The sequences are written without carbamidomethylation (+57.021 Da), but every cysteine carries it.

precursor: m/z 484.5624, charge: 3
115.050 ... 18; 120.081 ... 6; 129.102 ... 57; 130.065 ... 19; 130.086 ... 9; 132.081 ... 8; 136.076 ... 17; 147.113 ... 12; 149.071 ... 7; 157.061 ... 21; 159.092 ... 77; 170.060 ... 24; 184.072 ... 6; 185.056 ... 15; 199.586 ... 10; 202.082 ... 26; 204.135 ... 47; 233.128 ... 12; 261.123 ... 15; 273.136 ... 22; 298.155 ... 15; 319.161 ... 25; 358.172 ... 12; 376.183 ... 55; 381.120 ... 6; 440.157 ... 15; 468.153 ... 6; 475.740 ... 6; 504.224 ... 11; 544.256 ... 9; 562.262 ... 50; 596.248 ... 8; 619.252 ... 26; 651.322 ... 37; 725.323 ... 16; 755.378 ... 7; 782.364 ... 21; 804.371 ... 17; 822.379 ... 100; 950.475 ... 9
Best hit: SNNWKPYWGN(deam)GK (confident)
Theoretical neutral mass: 1450.6630 Da
Precursor mass error: +1.7 ppm
Explained intensity: 69%
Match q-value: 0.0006
Precursor neutral mass: 1450.665 Da
Order not shown by the fragments: S1-N2, N3-W4
Peak assignments: 147.11 y1, 204.14 y2, 319.16 y3, 376.18 y4, 562.26 y5, 725.32 y6, 822.38 y7, 950.48 y8, 475.74 y8++, 202.08 b2, 129.10 y1-H2O, 130.09 y1-NH3, 358.17 y4-H2O, 184.07 b2-H2O, 185.06 b2-NH3, 233.13 int PY-CO, 261.12 int PY, 504.22 int PYWG, 619.25 int PYWGN(deam), 136.08 Y immonium, 159.09 W immonium

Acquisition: Conditions of this sample: organism: Treponema phagedenis; material: cell pellet. Proteolysis: trypsin. The data come from Q Exactive.